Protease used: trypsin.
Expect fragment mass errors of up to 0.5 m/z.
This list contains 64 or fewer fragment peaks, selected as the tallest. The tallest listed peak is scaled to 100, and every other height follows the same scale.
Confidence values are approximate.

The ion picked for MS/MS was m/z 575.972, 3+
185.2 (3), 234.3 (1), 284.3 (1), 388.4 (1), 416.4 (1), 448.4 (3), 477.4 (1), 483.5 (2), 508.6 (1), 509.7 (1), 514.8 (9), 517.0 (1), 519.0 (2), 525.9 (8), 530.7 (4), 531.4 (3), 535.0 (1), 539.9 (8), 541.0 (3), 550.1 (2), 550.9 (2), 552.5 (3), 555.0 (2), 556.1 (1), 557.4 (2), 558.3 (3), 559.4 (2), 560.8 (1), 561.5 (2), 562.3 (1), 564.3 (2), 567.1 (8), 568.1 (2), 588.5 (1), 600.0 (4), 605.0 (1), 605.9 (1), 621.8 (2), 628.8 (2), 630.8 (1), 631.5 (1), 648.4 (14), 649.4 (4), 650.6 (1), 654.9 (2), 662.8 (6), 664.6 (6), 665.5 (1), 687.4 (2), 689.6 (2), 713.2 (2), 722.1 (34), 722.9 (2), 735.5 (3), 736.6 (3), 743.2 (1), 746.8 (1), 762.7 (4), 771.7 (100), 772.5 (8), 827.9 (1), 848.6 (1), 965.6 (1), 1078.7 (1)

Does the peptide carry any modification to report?
Negative.

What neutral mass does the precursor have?
Take the m/z, subtract 1.00728, multiply what remains by 3, and you get 1724.894 Da.

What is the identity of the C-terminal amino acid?
Lysine, written K.

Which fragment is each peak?
- y14 2+, 771.7
- y13 2+, 722.1
- y6, 648.4
- y14 3+, 514.8
- b10 2+, 539.9
- y12 2+, 664.6
- y11 2+, 600.0
- y6 13C, 649.4
- b2, 185.2
- y15 3+, 552.5
- y4, 448.4
- b13 2+, 689.6

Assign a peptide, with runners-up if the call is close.
ALVDEVNHSISLVDSK [0.99]